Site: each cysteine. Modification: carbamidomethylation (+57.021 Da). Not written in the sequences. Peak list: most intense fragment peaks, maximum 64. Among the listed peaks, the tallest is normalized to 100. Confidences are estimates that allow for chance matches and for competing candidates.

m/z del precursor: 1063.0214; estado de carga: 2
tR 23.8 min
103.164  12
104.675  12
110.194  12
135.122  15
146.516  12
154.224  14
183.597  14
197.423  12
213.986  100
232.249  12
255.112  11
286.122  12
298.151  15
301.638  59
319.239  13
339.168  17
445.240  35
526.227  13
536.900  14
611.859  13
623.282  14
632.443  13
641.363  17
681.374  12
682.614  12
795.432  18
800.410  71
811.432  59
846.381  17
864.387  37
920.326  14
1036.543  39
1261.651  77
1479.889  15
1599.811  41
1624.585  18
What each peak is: {"y5": 445.240, "y7": 641.363, "y9": 811.432, "y12": 1036.543, "y15": 1261.651, "y19": 1599.811, "y19^2": 800.410, "b7": 526.227, "b8": 623.282, "b11": 864.387, "b11-H2O": 846.381, "internal AGPP(ox)": 339.168}
Assignment: GEGGPAGPP(ox)GAPGAPGAP(ox)GPVGP(ox)AGK
How sure: 0.35
Close rivals: none of these - 0.65

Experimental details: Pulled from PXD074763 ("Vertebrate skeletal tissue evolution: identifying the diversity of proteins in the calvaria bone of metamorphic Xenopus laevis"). Derived from Xenopus laevis. The sample: material: calvaria bone (frontoparietal); time: stage NF60 (metamorphic tadpole). Cleavage enzyme: trypsin. Precursors were fragmented using HCD; instrument: Q Exactive HF-X.